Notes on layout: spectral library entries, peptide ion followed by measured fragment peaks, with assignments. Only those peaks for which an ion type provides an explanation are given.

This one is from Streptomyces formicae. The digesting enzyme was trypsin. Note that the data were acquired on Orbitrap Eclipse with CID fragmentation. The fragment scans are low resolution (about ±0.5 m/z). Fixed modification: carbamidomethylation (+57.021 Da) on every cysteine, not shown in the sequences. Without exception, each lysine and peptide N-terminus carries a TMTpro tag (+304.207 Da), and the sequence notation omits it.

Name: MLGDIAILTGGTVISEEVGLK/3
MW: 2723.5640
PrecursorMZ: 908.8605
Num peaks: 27
451.32 86 y1
452.28 17 y1 13C
564.34 44 y2
621.41 100 y3
622.41 35 y3 13C
720.46 23 y4
764.88 52 b13-H2O++
830.92 45 b14++
849.48 17 y5
865.19 8 b15-H2O++
874.44 21 b15++
929.49 10 b16-H2O++
978.53 12 y6
1003.49 29 b17++
1018.58 38 b7
1019.57 29 b7 13C
1053.04 71 b18++
1065.60 25 y7
1066.63 18 y7 13C
1081.55 55 b19++
1131.64 28 b8
1138.08 75 b20++
1178.69 31 y8
1179.59 23 y8 13C
1232.69 20 b9
1233.69 17 b9 13C
1546.79 9 b13
Reliability: high, 99%

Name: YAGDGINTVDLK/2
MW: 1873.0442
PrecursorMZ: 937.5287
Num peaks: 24
451.31 18 y1
468.27 21 b1
539.32 11 b2
564.44 58 y2
679.50 33 y3
711.41 100 b4
712.28 11 b4 13C
778.65 8 y4
879.40 16 y5
881.47 26 b6
928.38 12 precursor-H2O++
993.56 31 y6
995.40 11 b7
1163.66 94 y8
1164.65 16 y8 13C
1177.52 7 b9-H2O
1195.54 18 b9
1278.68 9 y9
1310.64 84 b10
1311.64 21 b10 13C
1335.67 20 y10
1406.73 28 y11
1407.73 9 y11 13C
1423.70 25 b11
Reliability: high, 99%